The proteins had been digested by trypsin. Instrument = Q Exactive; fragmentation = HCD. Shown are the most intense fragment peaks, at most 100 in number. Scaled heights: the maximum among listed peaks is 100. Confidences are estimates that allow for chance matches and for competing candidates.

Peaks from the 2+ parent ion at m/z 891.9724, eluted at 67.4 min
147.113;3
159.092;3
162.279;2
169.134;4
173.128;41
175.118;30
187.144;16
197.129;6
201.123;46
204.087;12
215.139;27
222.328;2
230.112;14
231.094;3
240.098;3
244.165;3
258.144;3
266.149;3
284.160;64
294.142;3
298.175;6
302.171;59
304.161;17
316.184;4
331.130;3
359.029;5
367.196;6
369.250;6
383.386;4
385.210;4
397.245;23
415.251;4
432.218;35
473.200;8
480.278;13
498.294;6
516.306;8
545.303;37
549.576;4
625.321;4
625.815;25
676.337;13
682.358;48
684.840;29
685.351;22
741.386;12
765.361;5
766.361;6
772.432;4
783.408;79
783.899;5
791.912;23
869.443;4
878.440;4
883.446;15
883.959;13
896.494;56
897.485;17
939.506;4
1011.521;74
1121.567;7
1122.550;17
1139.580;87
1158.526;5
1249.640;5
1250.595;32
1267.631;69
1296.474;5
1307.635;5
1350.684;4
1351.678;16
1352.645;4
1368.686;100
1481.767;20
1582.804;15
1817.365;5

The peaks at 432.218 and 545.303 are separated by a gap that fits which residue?
A gap of 113.085 fits leucine or isoleucine (L/I), residue mass 113.084.

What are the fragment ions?
173.128: a2
175.118: y1
187.144: int(LT-CO)
197.129: int(LT-H2O)
201.123: b2
215.139: int(LT)
230.112: int(TQ)
284.160: b3-H2O
298.175: int(TLT-H2O)
302.171: b3
304.161: y2
316.184: int(TLT)
397.245: b4-H2O
415.251: b4
432.218: y3
473.200: int(TQQD)
498.294: b5-H2O
516.306: b5
545.303: y4
625.321: y10-H2O++
625.815: y10-NH3++
676.337: y11-NH3++
682.358: y5
684.840: y11++
741.386: y12++
783.408: y6
791.912: y13++
869.443: b8-H2O
883.446: precursor-NH3++
896.494: y7
1011.521: y8
1121.567: y9-H2O
1122.550: y9-NH3
1139.580: y9
1249.640: y10-H2O
1250.595: y10-NH3
1267.631: y10
1350.684: y11-H2O
1368.686: y11
1481.767: y12
1582.804: y13

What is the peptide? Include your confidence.
SLTLTQQDITHLQER
Match probability: 0.99

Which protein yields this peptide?
SRSF protein kinase 1 (Srpk1, A0A9K3Y6Q8), residues 434 to 448.